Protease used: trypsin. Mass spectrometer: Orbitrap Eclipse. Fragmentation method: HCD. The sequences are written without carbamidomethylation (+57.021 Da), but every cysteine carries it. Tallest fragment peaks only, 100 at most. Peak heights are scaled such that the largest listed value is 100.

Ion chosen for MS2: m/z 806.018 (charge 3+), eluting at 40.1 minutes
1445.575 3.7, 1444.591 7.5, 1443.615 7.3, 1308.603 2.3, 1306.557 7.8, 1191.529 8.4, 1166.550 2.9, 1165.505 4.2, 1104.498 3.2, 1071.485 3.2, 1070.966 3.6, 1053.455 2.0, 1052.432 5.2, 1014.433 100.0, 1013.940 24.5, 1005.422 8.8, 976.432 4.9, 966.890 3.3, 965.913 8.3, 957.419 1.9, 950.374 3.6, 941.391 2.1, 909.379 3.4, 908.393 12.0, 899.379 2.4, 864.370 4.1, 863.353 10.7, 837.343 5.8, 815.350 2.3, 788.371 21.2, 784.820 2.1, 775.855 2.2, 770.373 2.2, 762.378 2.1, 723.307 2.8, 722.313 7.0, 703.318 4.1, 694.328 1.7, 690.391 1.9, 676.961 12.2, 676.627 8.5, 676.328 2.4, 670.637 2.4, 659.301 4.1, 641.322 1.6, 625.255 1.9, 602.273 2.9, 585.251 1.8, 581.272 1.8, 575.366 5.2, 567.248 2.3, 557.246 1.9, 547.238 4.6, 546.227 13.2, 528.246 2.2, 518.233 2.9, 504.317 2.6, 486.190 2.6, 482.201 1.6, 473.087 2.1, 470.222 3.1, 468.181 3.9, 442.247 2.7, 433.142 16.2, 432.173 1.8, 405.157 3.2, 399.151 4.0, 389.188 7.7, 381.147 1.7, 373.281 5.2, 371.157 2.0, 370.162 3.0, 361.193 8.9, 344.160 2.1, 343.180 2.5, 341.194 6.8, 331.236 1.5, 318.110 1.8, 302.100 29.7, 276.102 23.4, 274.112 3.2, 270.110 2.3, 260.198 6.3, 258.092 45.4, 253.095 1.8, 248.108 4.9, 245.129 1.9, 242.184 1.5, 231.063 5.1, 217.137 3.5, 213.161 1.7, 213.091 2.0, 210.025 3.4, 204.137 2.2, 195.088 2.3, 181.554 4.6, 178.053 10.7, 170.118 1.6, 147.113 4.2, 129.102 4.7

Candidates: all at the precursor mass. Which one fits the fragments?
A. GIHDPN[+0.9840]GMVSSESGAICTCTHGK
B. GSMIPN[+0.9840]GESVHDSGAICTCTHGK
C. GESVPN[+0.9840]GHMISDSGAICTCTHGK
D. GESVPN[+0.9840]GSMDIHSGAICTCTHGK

It is B, GSMIPN[+0.9840]GESVHDSGAICTCTHGK.

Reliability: confident
What each peak is: 147.113 is y1, 204.137 is y2, 341.194 is y3, 442.247 is y4, 602.273 is y5, 703.318 is y6, 863.353 is y7, 432.173 is y7++, 976.432 is y8, 1104.498 is y10, 1191.529 is y11, 1306.557 is y12, 1443.615 is y13, 722.313 is y13++, 815.350 is y15++, 908.393 is y17++, 965.913 is y18++, 1014.433 is y19++, 1070.966 is y20++, 276.102 is b3, 389.188 is b4, 129.102 is y1-H2O, 585.251 is y5-NH3, 1005.422 is y19-H2O++, 258.092 is b3-H2O, 547.238 is b11-NH3++, 899.379 is b18-NH3++, 248.108 is a3, 361.193 is a4, 195.088 is int HG, 253.095 is int HD, 270.110 is int PN[+0.9840]G, 302.100 is int N[+0.9840]GE, 399.151 is int PN[+0.9840]GE